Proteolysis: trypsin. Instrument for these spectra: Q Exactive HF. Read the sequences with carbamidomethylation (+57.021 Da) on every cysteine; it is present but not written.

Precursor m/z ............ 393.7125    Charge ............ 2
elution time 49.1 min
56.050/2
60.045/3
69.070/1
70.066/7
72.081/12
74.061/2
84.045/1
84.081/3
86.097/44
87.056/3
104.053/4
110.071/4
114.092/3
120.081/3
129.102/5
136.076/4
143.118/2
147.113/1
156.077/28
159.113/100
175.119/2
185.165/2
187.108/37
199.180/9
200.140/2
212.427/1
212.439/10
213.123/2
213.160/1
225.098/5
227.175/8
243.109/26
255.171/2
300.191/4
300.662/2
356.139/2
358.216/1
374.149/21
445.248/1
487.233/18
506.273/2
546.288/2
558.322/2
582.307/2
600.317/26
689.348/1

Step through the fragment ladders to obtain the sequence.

From precursor m/z 393.7125 and charge 2+, the neutral mass comes to 785.410 Da.

y ladder from the C-terminus, baseline water + proton = 19.018:
y1 156.077: +137.059 = H
y2 243.109: +87.032 = S
y3 374.149: +131.040 = M
y4 487.233: +113.084 = L/I
y5 600.317: +113.084 = L/I
Going from the last y ion to the whole peptide (MH+): 186.10 = a gap consistent with S + V

We read the b series from the N-terminus, starting from a proton (1.007):
b2 187.108: +186.101 = a gap consistent with S + V
b3 300.191: +113.083 = L/I

These steps get as far as (186.101 Da)LLMSH, leaving the gaps open. Any L could be I.

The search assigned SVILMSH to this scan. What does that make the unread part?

186.101 Da is SV, whose residues add up to 186.100.
The peptide's calculated mass is 785.411 Da.

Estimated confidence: almost certain
What each peak is:
y1 156.077
y2 243.109
y3 374.149
y4 487.233
y5 600.317
y5^2 300.662
b2 187.108
b3 300.191
y2-H2O 225.098
y3-H2O 356.139
y5-H2O 582.307
a1 60.045
a2 159.113
int(VI-CO) 185.165
int(IL-CO) 199.180
int(VI) 213.160
int(IL) 227.175
int(ILM) 358.216
int(ILMS) 445.248
imm(V) 72.081
imm(L/I) 86.097
imm(M) 104.053
imm(H) 110.071